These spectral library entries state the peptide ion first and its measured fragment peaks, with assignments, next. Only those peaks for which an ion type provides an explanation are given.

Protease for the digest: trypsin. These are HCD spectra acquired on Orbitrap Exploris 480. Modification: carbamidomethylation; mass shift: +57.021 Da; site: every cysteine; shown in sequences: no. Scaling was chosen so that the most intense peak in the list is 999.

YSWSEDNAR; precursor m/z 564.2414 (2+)
mz 136.076 abund 999 immonium Y
mz 158.093 abund 30 y1-NH3
mz 159.092 abund 802 immonium W
mz 175.119 abund 172 y1
mz 223.108 abund 317 a2
mz 229.128 abund 15 y2-NH3
mz 233.092 abund 11 b2-H2O
mz 246.123 abund 89 int SW-CO
mz 246.156 abund 34 y2
mz 251.102 abund 105 b2
mz 256.109 abund 28 int SW-H2O
mz 274.119 abund 71 int SW
mz 343.174 abund 16 y3-NH3
mz 360.199 abund 192 y3
mz 419.170 abund 32 b3-H2O
mz 430.680 abund 74 y7-NH3++
mz 439.192 abund 16 y7++
mz 458.198 abund 14 y4-NH3
mz 475.226 abund 152 y4
mz 586.256 abund 21 y5-H2O
mz 587.237 abund 12 y5-NH3
mz 604.268 abund 214 y5
mz 673.289 abund 45 y6-H2O
mz 691.300 abund 869 y6
mz 860.360 abund 31 y7-NH3
mz 877.382 abund 577 y7
mz 946.401 abund 61 y8-H2O
mz 964.412 abund 413 y8
Match confidence: very high